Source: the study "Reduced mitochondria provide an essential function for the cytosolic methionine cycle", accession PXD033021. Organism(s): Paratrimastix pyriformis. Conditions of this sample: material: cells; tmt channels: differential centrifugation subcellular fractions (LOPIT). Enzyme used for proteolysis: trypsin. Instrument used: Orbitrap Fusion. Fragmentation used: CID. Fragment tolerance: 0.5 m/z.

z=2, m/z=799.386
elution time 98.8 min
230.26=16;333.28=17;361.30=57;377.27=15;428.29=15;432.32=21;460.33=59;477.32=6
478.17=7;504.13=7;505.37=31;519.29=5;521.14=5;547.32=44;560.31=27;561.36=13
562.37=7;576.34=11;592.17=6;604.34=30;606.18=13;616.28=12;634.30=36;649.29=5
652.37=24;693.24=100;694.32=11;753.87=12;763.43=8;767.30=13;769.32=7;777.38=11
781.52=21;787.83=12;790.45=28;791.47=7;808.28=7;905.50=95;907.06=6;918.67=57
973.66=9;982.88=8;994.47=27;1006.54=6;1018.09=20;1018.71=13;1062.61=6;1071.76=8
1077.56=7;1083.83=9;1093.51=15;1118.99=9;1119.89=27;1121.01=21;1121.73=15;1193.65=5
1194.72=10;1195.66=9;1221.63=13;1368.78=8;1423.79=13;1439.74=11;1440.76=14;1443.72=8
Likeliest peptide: [TMT6plex]-FQVWDTAGC[Carbamidomethyl]ER
Confidence: secure
Alternatives: none in contention
Modified residues: a TMT 6/10/11-plex tag on the N-terminus and carbamidomethylation on C9
Bonds covered: 8 of 10
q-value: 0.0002
Observed mass: 1596.757 Da
Order not fixed by the main ion series: G8-E10
Annotated peaks:
mz,ion
521.14,y4
592.17,y5
693.24,y6
808.28,y7
994.47,y8
1093.51,y9
547.32,y9^2
1221.63,y10
377.27,b1
505.37,b2
604.34,b3
790.45,b4
905.50,b5
1006.54,b6
1077.56,b7
1423.79,b10
504.13,y4-NH3
477.32,a2
576.34,a3
694.32,y6+i
791.47,b4+i